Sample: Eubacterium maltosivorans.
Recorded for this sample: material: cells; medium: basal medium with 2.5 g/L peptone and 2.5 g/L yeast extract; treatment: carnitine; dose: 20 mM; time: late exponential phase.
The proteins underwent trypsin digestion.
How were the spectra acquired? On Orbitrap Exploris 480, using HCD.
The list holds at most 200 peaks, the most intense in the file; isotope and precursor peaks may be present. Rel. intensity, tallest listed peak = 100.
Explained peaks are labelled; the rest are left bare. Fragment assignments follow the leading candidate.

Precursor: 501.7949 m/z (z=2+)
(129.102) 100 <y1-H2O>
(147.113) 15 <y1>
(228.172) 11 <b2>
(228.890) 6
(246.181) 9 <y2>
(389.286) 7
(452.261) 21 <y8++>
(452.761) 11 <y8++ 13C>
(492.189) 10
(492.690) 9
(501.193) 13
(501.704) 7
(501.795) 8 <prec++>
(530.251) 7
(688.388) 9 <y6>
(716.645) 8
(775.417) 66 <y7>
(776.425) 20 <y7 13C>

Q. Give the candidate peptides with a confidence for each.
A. VKSVEDVVK
Confidence: secure

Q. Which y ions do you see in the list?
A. y1, y2, y6, y7 and y8.

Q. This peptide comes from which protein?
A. Polyribonucleotide nucleotidyltransferase (pnp, A0A4P9C4Q7), residues 655 to 663.